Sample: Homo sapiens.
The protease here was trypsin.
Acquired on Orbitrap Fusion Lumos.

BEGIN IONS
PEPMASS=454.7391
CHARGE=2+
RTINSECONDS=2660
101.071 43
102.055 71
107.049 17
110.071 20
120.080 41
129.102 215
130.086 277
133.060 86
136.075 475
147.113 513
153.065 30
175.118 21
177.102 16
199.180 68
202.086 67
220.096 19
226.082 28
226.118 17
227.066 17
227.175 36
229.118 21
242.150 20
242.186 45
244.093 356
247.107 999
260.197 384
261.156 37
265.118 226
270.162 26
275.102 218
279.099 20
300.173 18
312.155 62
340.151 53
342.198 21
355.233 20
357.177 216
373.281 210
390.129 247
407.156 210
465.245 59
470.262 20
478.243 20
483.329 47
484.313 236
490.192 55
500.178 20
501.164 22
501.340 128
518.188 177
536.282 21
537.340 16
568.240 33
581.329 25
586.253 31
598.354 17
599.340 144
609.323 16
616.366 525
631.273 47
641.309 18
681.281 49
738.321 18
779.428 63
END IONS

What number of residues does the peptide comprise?
It contains 7 residues.

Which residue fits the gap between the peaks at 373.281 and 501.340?
With a residue mass of 128.059, glutamine (Q) matches the gap of 128.059.

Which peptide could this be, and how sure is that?
EYDQLLK
Confidence: near certain, 99%
Close rivals: none in contention

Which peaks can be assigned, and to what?
y5 616.366; y1 147.113; immonium Y 136.075; y2 260.197; internal-DQ 244.093; y1-NH3 130.086; b3-H2O 390.129; y4-NH3 484.313; a2 265.118; b2-H2O 275.102; internal-DQL 357.177; y1-H2O 129.102; y3 373.281; internal-YDQ 407.156; b4-H2O 518.188; y5-NH3 599.340; y4 501.340; a1 102.055; internal-LL-CO 199.180; y6 779.428; b5-H2O 631.273; y4-H2O 483.329; y2-H2O 242.186; immonium Q 101.071; internal-LL 227.175; internal-QLL 355.233; internal-QL 242.150; internal-YD 279.099; internal-DQLL 470.262; y5-NH3(2+) 300.173; y5-H2O 598.354